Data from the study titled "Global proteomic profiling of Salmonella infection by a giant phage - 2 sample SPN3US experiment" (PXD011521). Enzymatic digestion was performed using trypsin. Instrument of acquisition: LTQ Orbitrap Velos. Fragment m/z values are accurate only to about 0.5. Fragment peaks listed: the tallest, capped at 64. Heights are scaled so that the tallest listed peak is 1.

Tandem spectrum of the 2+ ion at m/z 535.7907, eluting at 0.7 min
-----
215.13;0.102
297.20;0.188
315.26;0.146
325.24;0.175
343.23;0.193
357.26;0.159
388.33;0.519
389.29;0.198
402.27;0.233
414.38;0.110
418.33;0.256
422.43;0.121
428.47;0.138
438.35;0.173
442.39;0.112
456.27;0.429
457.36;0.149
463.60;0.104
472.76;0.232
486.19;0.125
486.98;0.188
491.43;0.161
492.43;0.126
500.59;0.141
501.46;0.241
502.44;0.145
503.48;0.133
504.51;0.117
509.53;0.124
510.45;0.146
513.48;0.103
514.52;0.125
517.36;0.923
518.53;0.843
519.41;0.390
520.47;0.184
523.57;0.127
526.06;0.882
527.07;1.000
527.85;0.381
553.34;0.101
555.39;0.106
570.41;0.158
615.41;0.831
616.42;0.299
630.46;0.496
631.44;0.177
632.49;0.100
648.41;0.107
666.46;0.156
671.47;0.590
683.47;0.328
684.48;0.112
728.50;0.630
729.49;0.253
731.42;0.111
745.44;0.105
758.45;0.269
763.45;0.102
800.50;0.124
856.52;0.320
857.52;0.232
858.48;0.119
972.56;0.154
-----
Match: VDGAINLPGSK (very high, 99%)
Calculated mass: 1069.5768 Da
Precursor error: -9.3 ppm
Share of listed intensity explained: 38%
Measured neutral mass: 1069.567 Da
Residues whose order the peaks leave open: V1-D2, G3-A4, P8-K11
What each peak is: 215.13 [b2+] | 315.26 [a4+] | 325.24 [b4-H2O+] | 343.23 [b4+] | 388.33 [y4+] | 438.35 [b5-H2O+] | 456.27 [b5+] | 457.36 [b5+ 13C] | 501.46 [y5+] | 527.07 [parent-H2O++] | 553.34 [b6-NH3+] | 570.41 [b6+] | 615.41 [y6+] | 616.42 [y6+ 13C] | 683.47 [b7+] | 684.48 [b7+ 13C] | 728.50 [y7+] | 729.49 [y7+ 13C] | 763.45 [b8-NH3+] | 856.52 [y9+]